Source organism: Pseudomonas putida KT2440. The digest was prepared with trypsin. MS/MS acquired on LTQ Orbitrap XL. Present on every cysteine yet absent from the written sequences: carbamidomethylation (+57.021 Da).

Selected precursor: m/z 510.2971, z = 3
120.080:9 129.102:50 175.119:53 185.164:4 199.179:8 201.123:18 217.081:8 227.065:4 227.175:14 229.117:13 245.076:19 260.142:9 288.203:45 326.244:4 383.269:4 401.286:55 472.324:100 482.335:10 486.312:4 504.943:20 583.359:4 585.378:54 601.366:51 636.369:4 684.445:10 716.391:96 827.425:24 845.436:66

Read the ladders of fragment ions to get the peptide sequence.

Precursor neutral mass is 1527.869 Da (m/z 510.2971, charge state 3+).

y ladder from the C-terminus, baseline water + proton = 19.018:
y1 175.119: +156.101 = R
y2 288.203: +113.084 = L/I
y3 401.286: +113.083 = L/I
y4 472.324: +71.038 = A
y5 601.366: +129.042 = E
y6 716.391: +115.025 = D
y7 845.436: +129.045 = E
Gap between the last y ion and the whole peptide (MH+): 683.44 = a gap, not read here

b series (read from the N-terminus; start 1.007, a proton):
b2 260.142: +259.135 = a gap that fits K + M (order open)
b4 486.312: +226.170 = tentatively L/I + L/I
b5 585.378: +99.066 = V
b6 684.445: +99.067 = V

These steps get as far as <gap 259.135><gap 226.170>VVEDEALLR, leaving the gaps open. Mass does not tell L from I, so L stands for either.

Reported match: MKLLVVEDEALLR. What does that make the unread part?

259.135 Da is MK, whose residues add up to 259.135.
226.170 Da is LL, whose residues add up to 226.168.
Whole peptide: calculated 1527.869 Da, measured 1527.869.

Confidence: 98%
Ions assigned: [(175.119, "y1"), (199.179, "internal-LL-28"), (201.123, "internal-VE-28"), (217.081, "internal-ED-28"), (227.065, "internal-ED-18"), (227.175, "internal-LL"), (229.117, "internal-VE"), (245.076, "internal-ED"), (260.142, "b2"), (288.203, "y2"), (326.244, "internal-LLV"), (401.286, "y3"), (472.324, "y4"), (486.312, "b4"), (583.359, "y5-18"), (585.378, "b5"), (601.366, "y5"), (684.445, "b6"), (716.391, "y6"), (827.425, "y7-18"), (845.436, "y7")]